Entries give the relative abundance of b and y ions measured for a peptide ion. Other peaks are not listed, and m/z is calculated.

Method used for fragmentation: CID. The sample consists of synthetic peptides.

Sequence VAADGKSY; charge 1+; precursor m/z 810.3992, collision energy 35
269.113, Intensität 2 [y2]
357.177, Intensität 26 [b4]
397.208, Intensität 15 [y3]
414.198, Intensität 30 [b5]
454.230, Intensität 24 [y4]
542.293, Intensität 93 [b6]
569.257, Intensität 25 [y5]
629.325, Intensität 100 [b7]
640.294, Intensität 15 [y6]
711.331, Intensität 6 [y7]

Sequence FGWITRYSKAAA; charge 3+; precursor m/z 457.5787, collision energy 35
205.097, Intensität 15 [b2]
360.224, Intensität 1 [y4]
381.208, Intensität 4 [b6++]
383.714, Intensität 22 [y7++]
391.176, Intensität 17 [b3]
434.238, Intensität 33 [y8++]
447.256, Intensität 3 [y5]
490.780, Intensität 95 [y9++]
504.261, Intensität 6 [b4]
506.256, Intensität 1 [b8++]
570.303, Intensität 1 [b9++]
583.819, Intensität 100 [y10++]
610.320, Intensität 5 [y6]
612.330, Intensität 69 [y11++]
641.341, Intensität 3 [b11++]

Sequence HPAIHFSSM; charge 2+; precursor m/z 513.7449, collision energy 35
150.058, Intensität 7 [y1]
235.119, Intensität 34 [b2]
237.090, Intensität 25 [y2]
278.653, Intensität 12 [b5++]
304.628, Intensität 4 [y5++]
306.156, Intensität 7 [b3]
324.122, Intensität 17 [y3]
352.187, Intensität 24 [b6++]
361.171, Intensität 1 [y6++]
395.703, Intensität 78 [b7++]
419.240, Intensität 14 [b4]
439.219, Intensität 51 [b8++]
445.215, Intensität 100 [y8++]
471.191, Intensität 22 [y4]
556.299, Intensität 42 [b5]
608.250, Intensität 13 [y5]
703.367, Intensität 31 [b6]
721.334, Intensität 4 [y6]
790.399, Intensität 18 [b7]
792.371, Intensität 27 [y7]
877.432, Intensität 5 [b8]
889.424, Intensität 62 [y8]

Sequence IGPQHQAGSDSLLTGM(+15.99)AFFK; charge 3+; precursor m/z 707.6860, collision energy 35
294.181, Intensität 11 [y2]
366.693, Intensität 2 [b7++]
395.204, Intensität 2 [b8++]
396.224, Intensität 2 [b4]
409.199, Intensität 4 [y7++]
438.720, Intensität 3 [b9++]
441.250, Intensität 11 [y3]
465.741, Intensität 10 [y8++]
496.233, Intensität 19 [b10++]
512.287, Intensität 11 [y4]
522.283, Intensität 7 [y9++]
533.283, Intensität 3 [b5]
539.749, Intensität 25 [b11++]
565.799, Intensität 4 [y10++]
596.291, Intensität 94 [b12++]
623.313, Intensität 3 [y11++]
652.833, Intensität 60 [b13++]
659.322, Intensität 10 [y5]
661.342, Intensität 5 [b6]
666.829, Intensität 6 [y12++]
695.340, Intensität 46 [y13++]
716.344, Intensität 68 [y6]
730.858, Intensität 2 [y14++]
731.868, Intensität 8 [b15++]
732.379, Intensität 9 [b7]
789.400, Intensität 3 [b8]
794.887, Intensität 2 [y15++]
805.386, Intensität 9 [b16++]
817.391, Intensität 100 [y7]
840.904, Intensität 29 [b17++]
863.417, Intensität 3 [y16++]
876.432, Intensität 3 [b9]
914.438, Intensität 54 [b18++]
927.446, Intensität 3 [y17++]
930.475, Intensität 71 [y8]
987.973, Intensität 40 [b19++]
991.459, Intensität 5 [b10]
1004.483, Intensität 4 [y19++]
1043.559, Intensität 4 [y9]
1078.491, Intensität 4 [b11]
1130.591, Intensität 4 [y10]
1191.575, Intensität 10 [b12]
1304.659, Intensität 2 [b13]

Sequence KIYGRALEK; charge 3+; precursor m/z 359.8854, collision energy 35
147.113, Intensität 15 [y1]
418.735, Intensität 38 [y7++]
466.272, Intensität 54 [b8++]
475.277, Intensität 100 [y8++]

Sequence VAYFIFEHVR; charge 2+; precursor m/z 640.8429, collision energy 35
274.187, Intensität 7 [y2]
334.176, Intensität 15 [b3]
344.182, Intensität 3 [y5++]
400.724, Intensität 6 [y6++]
411.246, Intensität 21 [y3]
474.259, Intensität 16 [y7++]
481.245, Intensität 13 [b4]
504.253, Intensität 3 [b8++]
540.289, Intensität 33 [y4]
553.787, Intensität 6 [b9++]
555.790, Intensität 98 [y8++]
591.309, Intensität 24 [y9++]
594.329, Intensität 13 [b5]
687.357, Intensität 100 [y5]
741.397, Intensität 6 [b6]
800.441, Intensität 72 [y6]
870.440, Intensität 6 [b7]
947.510, Intensität 38 [y7]
1007.499, Intensität 8 [b8]
1106.567, Intensität 10 [b9]
1110.573, Intensität 13 [y8]
1181.610, Intensität 2 [y9]

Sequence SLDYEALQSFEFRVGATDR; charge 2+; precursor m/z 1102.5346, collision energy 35
462.231, Intensität 1 [y4]
519.252, Intensität 3 [y5]
618.321, Intensität 4 [y6]
679.293, Intensität 3 [b6]
706.849, Intensität 2 [y12++]
763.392, Intensität 1 [y13++]
774.422, Intensität 2 [y7]
792.377, Intensität 1 [b7]
798.910, Intensität 20 [y14++]
843.412, Intensität 1 [b14++]
863.431, Intensität 2 [y15++]
920.436, Intensität 2 [b8]
921.490, Intensität 7 [y8]
944.963, Intensität 100 [y16++]
957.965, Intensität 1 [b17++]
1002.477, Intensität 8 [y17++]
1007.468, Intensität 1 [b9]
1015.479, Intensität 2 [b18++]
1050.533, Intensität 1 [y9]
1059.019, Intensität 8 [y18++]
1283.579, Intensität 2 [b11]
1284.633, Intensität 1 [y11]
1586.749, Intensität 5 [b13]
1685.817, Intensität 1 [b14]
1742.838, Intensität 1 [b15]
1813.875, Intensität 1 [b16]

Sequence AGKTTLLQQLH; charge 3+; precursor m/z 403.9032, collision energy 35
129.066, Intensität 6 [b2]
156.077, Intensität 6 [y1]
199.113, Intensität 1 [y3++]
257.161, Intensität 10 [b3]
263.143, Intensität 26 [y4++]
269.161, Intensität 12 [y2]
286.674, Intensität 18 [b6++]
319.685, Intensität 66 [y5++]
343.216, Intensität 88 [b7++]
358.208, Intensität 1 [b4]
376.227, Intensität 4 [y6++]
397.219, Intensität 15 [y3]
459.256, Intensität 7 [b5]
471.274, Intensität 11 [b9++]
525.278, Intensität 100 [y4]
527.816, Intensität 6 [b10++]
541.322, Intensität 8 [y9++]
569.833, Intensität 19 [y10++]
572.340, Intensität 93 [b6]
638.362, Intensität 22 [y5]
685.424, Intensität 17 [b7]

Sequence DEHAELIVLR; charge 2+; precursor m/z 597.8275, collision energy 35
175.119, Intensität 1 [y1]
288.203, Intensität 4 [y2]
382.136, Intensität 17 [b3]
387.271, Intensität 12 [y3]
453.173, Intensität 11 [b4]
454.230, Intensität 2 [b8++]
475.793, Intensität 100 [y8++]
500.355, Intensität 15 [y4]
540.314, Intensität 25 [y9++]
582.215, Intensität 10 [b5]
613.440, Intensität 20 [y5]
695.299, Intensität 10 [b6]
742.482, Intensität 42 [y6]
808.384, Intensität 7 [b7]
813.519, Intensität 56 [y7]
907.452, Intensität 5 [b8]
950.578, Intensität 4 [y8]
1020.536, Intensität 3 [b9]

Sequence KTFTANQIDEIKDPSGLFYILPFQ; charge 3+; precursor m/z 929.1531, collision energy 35
391.198, Intensität 11 [y3]
504.282, Intensität 6 [y4]
695.372, Intensität 1 [b12++]
752.886, Intensität 3 [b13++]
780.429, Intensität 2 [y6]
844.928, Intensität 1 [b15++]
904.489, Intensität 1 [b8]
1003.515, Intensität 6 [b18++]
1085.047, Intensität 7 [b19++]
1141.589, Intensität 32 [b20++]
1198.131, Intensität 100 [b21++]
1261.642, Intensität 2 [b11]
1320.191, Intensität 6 [b23++]
1396.715, Intensität 1 [y12]

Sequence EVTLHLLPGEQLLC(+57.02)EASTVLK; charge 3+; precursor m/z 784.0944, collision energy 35
260.197, Intensität 8 [y2]
359.265, Intensität 5 [y3]
374.216, Intensität 1 [y7++]
443.250, Intensität 1 [b4]
454.231, Intensität 8 [y8++]
460.313, Intensität 21 [y4]
480.779, Intensität 2 [b9++]
510.773, Intensität 16 [y9++]
545.301, Intensität 3 [b10++]
547.345, Intensität 28 [y5]
567.315, Intensität 10 [y10++]
580.309, Intensität 2 [b5]
609.330, Intensität 26 [b11++]
618.382, Intensität 21 [y6]
631.345, Intensität 4 [y11++]
665.872, Intensität 92 [b12++]
693.393, Intensität 9 [b6]
722.414, Intensität 85 [b13++]
724.377, Intensität 4 [y13++]
747.425, Intensität 30 [y7]
772.903, Intensität 100 [y14++]
802.429, Intensität 14 [b14++]
806.477, Intensität 59 [b7]
829.445, Intensität 4 [y15++]
866.951, Intensität 19 [b15++]
885.987, Intensität 3 [y16++]
902.469, Intensität 47 [b16++]
903.530, Intensität 22 [b8]
907.455, Intensität 92 [y8]
945.985, Intensität 39 [b17++]
954.517, Intensität 2 [y17++]
960.551, Intensität 3 [b9]
996.509, Intensität 14 [b18++]
1011.059, Intensität 4 [y18++]
1020.539, Intensität 44 [y9]
1046.043, Intensität 34 [b19++]
1061.583, Intensität 3 [y19++]
1089.594, Intensität 7 [b10]
1102.585, Intensität 74 [b20++]
1111.117, Intensität 3 [y20++]
1133.623, Intensität 8 [y10]
1217.652, Intensität 5 [b11]
1261.682, Intensität 2 [y11]
1330.737, Intensität 6 [b12]
1443.821, Intensität 3 [b13]

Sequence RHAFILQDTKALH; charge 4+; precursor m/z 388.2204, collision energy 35
147.587, Intensität 3 [b2++]
156.077, Intensität 14 [y1]
171.429, Intensität 2 [b4+++]
183.106, Intensität 6 [b3++]
209.124, Intensität 1 [b5+++]
228.794, Intensität 2 [y6+++]
234.650, Intensität 3 [y4++]
256.640, Intensität 8 [b4++]
269.161, Intensität 2 [y2]
285.174, Intensität 100 [y5++]
289.505, Intensität 1 [b7+++]
294.167, Intensität 14 [b2]
309.175, Intensität 3 [y8+++]
313.182, Intensität 10 [b5++]
327.847, Intensität 3 [b8+++]
340.198, Intensität 18 [y3]
342.687, Intensität 17 [y6++]
346.870, Intensität 6 [y9+++]
361.530, Intensität 5 [b9+++]
365.204, Intensität 35 [b3]
369.724, Intensität 29 [b6++]
395.892, Intensität 2 [y10+++]
404.228, Intensität 1 [b10+++]
406.717, Intensität 6 [y7++]
419.571, Intensität 4 [y11+++]
427.907, Intensität 2 [b11+++]
433.753, Intensität 29 [b7++]
463.259, Intensität 45 [y8++]
465.258, Intensität 5 [y12+++]
468.293, Intensität 15 [y4]
491.267, Intensität 41 [b8++]
512.273, Intensität 18 [b4]
519.801, Intensität 51 [y9++]
541.791, Intensität 4 [b9++]
569.341, Intensität 2 [y5]
593.335, Intensität 11 [y10++]
625.357, Intensität 16 [b5]
628.854, Intensität 4 [y11++]
641.357, Intensität 6 [b11++]
684.367, Intensität 5 [y6]
738.441, Intensität 9 [b6]
812.426, Intensität 3 [y7]